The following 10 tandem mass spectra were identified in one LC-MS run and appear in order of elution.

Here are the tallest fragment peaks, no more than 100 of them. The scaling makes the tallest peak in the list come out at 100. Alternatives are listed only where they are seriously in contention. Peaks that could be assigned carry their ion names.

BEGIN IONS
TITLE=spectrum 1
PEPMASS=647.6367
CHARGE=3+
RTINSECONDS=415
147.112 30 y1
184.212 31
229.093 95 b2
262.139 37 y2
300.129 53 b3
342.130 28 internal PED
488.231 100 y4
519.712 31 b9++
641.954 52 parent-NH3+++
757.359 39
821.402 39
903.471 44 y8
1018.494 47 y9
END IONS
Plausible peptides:
  NNAKDENHDSSIKPEDK (confidence 0.90)
Calculated mass: 1939.8872 Da | Intensity explained: 83% | Neutral mass: 1939.888 Da

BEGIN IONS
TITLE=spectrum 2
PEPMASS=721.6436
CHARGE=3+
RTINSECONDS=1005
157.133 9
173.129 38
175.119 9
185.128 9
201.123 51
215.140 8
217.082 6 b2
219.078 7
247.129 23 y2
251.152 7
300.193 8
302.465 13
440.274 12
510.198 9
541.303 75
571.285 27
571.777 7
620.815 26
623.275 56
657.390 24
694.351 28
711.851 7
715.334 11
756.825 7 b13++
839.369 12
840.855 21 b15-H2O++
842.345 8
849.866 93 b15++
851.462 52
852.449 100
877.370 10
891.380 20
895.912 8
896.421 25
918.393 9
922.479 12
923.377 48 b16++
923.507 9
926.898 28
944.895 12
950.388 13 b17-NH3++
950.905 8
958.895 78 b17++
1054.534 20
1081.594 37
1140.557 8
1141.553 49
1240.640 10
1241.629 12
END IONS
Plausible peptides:
  TDTINHKKDNDDDEGM[+15.9949]ALD (confidence 0.90)
Calculated mass: 2161.9070 Da | Intensity explained: 25% | Neutral mass: 2161.909 Da
Probably co-isolated: TVVSMAPAQDHKR, 2+, precursor 720.38. Ions: 175.119 -> y1; 201.123 -> b2; 300.193 -> b3; 440.274 -> y3; 922.479 -> y8; 1140.557 -> y10

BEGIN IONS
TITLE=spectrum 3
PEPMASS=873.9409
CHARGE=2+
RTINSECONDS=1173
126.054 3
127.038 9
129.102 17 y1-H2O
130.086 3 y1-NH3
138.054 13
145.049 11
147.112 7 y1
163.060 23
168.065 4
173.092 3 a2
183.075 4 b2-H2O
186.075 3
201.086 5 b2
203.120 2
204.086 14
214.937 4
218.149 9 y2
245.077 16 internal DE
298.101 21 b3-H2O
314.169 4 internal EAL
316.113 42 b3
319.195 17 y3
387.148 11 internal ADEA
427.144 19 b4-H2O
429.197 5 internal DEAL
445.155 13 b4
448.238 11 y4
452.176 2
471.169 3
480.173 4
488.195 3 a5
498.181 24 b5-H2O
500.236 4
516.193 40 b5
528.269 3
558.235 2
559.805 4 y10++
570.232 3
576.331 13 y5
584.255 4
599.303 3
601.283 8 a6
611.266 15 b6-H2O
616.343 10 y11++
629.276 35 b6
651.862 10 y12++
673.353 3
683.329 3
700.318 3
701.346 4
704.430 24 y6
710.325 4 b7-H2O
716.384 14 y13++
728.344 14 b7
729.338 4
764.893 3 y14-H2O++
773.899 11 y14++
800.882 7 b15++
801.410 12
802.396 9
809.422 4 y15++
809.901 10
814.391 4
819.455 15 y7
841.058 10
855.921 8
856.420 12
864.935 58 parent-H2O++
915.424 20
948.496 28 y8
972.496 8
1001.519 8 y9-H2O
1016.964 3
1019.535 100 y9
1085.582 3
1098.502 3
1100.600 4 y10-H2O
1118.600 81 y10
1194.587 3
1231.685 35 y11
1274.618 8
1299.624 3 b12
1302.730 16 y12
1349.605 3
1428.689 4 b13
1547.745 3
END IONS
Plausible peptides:
  EADEALVAEDKKETAK (confidence 0.99)
Calculated mass: 1745.8683 Da | Intensity explained: 76% | Taxon: Nasonia vitripennis | Neutral mass: 1745.867 Da

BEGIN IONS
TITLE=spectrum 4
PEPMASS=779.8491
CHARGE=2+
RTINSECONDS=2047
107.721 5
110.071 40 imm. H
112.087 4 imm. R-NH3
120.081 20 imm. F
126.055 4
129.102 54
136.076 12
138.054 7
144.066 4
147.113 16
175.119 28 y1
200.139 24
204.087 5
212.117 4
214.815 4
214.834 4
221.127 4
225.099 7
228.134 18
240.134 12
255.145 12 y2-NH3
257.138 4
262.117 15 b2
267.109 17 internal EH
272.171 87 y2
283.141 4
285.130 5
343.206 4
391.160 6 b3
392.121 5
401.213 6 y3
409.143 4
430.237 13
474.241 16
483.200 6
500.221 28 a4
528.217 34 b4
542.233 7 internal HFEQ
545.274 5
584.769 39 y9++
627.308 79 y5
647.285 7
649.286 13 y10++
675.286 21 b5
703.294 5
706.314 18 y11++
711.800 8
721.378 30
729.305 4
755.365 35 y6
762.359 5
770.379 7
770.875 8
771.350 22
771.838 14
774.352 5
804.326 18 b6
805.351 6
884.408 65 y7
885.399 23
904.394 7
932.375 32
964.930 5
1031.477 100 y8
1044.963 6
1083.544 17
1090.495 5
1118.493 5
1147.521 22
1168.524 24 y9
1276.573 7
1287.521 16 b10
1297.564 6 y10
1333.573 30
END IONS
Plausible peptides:
  FNEHFEQPEEPR (confidence 0.99)
Calculated mass: 1557.6848 Da | Intensity explained: 58% | Taxon: Nasonia vitripennis | Neutral mass: 1557.684 Da

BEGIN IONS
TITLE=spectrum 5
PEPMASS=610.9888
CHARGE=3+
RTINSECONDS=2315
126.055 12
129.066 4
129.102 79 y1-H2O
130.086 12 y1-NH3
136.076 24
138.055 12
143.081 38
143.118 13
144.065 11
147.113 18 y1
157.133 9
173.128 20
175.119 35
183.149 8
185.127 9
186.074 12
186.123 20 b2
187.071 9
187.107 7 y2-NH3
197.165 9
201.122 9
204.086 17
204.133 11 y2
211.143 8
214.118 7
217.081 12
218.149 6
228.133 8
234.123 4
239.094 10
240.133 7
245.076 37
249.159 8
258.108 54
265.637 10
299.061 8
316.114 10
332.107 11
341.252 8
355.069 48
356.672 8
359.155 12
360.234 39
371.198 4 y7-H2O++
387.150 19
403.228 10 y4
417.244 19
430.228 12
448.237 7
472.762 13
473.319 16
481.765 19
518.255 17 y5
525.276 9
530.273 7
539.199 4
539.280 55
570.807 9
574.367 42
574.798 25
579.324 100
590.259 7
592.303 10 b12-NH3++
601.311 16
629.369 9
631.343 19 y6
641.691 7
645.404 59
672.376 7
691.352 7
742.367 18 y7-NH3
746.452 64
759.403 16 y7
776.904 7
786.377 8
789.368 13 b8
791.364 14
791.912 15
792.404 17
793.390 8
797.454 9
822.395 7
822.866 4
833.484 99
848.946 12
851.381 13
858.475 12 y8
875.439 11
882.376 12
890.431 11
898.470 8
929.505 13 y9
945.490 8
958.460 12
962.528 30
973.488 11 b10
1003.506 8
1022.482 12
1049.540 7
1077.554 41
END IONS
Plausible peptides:
  GKETTSNALAVQLDAQGK (confidence 0.90)
Calculated mass: 1829.9483 Da | Intensity explained: 17% | Taxon: Nasonia vitripennis | Neutral mass: 1829.945 Da

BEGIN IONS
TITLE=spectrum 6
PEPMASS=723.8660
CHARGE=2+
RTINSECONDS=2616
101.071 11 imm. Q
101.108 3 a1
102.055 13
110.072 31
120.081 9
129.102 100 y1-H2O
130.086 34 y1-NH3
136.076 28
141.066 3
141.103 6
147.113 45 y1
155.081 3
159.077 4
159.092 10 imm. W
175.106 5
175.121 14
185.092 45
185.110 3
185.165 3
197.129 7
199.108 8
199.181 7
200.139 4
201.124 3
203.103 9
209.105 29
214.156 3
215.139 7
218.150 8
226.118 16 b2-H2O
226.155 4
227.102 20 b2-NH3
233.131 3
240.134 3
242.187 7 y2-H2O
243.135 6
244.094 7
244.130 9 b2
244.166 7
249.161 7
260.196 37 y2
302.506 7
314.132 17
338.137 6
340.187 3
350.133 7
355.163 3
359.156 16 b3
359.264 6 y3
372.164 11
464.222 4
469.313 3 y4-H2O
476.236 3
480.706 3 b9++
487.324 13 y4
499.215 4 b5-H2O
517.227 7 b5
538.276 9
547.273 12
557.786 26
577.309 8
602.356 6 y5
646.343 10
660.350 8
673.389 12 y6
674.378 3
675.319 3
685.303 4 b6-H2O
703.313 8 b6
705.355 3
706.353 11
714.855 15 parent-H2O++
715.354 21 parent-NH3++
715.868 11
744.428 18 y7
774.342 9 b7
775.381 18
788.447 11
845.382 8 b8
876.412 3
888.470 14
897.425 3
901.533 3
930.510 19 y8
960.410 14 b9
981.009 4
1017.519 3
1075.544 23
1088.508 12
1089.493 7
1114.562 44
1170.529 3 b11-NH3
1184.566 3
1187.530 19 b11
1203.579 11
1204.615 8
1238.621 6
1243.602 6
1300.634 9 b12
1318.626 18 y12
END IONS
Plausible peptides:
  KDDGTWAADQVIK (confidence 0.99)
Calculated mass: 1445.7151 Da | Intensity explained: 46% | Neutral mass: 1445.717 Da

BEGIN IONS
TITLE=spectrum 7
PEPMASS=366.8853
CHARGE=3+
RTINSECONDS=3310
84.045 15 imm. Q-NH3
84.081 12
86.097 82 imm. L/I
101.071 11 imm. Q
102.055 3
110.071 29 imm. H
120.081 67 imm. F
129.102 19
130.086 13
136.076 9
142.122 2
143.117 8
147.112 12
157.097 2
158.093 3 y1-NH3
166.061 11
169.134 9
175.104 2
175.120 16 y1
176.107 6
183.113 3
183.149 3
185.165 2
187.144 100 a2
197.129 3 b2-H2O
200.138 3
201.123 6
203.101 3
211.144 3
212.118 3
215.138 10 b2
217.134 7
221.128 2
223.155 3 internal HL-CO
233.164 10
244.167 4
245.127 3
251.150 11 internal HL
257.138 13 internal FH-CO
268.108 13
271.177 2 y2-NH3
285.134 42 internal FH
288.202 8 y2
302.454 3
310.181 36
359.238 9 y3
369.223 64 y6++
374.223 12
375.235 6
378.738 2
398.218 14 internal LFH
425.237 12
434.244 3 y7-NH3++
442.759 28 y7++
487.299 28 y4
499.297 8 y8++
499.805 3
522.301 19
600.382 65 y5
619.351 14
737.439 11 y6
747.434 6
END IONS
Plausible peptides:
  TLFHLQALR (confidence 0.99)
Calculated mass: 1097.6346 Da | Intensity explained: 69% | Taxon: Nasonia vitripennis | Neutral mass: 1097.634 Da

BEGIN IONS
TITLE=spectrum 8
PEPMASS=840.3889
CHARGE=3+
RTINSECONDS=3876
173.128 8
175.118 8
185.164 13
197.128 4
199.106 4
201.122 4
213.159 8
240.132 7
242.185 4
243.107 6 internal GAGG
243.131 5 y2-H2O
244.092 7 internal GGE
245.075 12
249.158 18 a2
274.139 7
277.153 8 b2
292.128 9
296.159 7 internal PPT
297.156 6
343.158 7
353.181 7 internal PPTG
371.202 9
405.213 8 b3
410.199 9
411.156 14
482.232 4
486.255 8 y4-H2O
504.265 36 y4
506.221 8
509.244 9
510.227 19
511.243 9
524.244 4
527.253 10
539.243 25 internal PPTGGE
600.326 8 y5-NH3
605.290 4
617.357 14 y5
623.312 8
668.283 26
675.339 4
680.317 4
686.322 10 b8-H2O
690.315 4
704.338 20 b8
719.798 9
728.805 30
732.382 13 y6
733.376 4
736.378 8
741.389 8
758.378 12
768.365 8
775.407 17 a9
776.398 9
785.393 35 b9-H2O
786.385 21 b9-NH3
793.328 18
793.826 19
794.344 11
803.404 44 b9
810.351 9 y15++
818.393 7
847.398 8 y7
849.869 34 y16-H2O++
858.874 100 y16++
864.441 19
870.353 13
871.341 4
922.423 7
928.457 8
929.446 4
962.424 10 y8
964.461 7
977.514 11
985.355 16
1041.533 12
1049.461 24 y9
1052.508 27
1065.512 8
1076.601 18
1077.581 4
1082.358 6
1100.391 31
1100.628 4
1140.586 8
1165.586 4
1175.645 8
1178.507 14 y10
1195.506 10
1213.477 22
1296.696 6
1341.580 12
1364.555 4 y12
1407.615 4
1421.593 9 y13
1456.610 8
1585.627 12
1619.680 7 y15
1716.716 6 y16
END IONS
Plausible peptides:
  LYQGAGGGVPPTGGEESDDDLKDEL (confidence 0.99)
Calculated mass: 2518.1347 Da | Intensity explained: 44% | Taxon: Nasonia vitripennis | Neutral mass: 2518.145 Da

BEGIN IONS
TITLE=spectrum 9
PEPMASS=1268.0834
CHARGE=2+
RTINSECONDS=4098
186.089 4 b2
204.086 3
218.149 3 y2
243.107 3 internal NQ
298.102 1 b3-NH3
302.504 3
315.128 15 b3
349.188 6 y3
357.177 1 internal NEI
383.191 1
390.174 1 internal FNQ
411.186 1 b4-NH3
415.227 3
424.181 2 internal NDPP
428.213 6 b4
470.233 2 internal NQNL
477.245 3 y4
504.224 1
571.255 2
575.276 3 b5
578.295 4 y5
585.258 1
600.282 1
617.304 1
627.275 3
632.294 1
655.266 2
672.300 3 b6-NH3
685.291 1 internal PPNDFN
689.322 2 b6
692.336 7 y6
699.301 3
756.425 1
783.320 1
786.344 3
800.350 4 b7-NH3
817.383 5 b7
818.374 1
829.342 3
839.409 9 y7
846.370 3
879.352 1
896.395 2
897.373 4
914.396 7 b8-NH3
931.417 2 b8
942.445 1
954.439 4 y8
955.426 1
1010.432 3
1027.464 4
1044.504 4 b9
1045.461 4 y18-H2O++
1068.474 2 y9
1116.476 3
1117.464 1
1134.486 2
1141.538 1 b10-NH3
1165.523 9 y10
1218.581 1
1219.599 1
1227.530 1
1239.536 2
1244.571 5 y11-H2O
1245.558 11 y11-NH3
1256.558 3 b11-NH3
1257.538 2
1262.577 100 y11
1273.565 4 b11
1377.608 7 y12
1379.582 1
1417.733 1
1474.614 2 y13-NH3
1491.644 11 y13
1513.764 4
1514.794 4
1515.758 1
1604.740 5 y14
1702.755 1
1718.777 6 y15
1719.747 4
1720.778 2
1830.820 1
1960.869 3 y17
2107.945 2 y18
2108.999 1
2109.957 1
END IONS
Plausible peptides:
  ANEIFNQNLNDPPNDFNTQMAK (confidence 0.99)
Calculated mass: 2534.1496 Da | Intensity explained: 76% | Taxon: Nasonia vitripennis | Neutral mass: 2534.152 Da

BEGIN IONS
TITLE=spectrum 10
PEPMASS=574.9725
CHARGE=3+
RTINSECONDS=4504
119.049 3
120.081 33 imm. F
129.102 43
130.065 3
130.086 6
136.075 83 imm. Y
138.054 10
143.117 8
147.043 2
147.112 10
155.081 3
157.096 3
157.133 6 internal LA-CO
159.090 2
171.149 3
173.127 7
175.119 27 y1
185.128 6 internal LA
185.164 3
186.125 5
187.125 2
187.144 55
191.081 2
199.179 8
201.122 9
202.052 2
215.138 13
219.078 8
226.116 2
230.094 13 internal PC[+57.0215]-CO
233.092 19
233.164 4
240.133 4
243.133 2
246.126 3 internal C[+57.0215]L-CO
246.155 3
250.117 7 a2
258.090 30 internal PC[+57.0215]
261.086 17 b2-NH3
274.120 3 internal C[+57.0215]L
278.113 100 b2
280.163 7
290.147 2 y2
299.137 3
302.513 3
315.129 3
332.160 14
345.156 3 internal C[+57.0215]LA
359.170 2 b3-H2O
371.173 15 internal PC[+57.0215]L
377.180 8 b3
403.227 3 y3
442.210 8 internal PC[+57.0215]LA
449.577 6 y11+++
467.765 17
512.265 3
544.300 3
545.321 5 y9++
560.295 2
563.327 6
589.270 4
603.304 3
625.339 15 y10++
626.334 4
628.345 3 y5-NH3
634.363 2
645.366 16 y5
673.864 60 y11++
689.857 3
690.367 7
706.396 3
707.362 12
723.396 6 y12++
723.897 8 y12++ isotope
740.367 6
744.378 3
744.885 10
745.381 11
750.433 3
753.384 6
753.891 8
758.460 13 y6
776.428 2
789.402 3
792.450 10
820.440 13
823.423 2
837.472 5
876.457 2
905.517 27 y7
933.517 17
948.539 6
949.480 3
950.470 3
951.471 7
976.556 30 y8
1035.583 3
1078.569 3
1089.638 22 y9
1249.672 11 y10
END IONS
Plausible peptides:
  YNVPC[+57.0215]LAFINKLDR (confidence 0.99)
Calculated mass: 1721.8923 Da | Intensity explained: 56% | Taxon: Nasonia vitripennis | Neutral mass: 1721.896 Da

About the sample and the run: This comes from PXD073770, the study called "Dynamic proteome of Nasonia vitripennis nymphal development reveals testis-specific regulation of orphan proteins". The sample is from Nasonia vitripennis. Digestion was done with trypsin. The spectra were recorded on Q Exactive HF.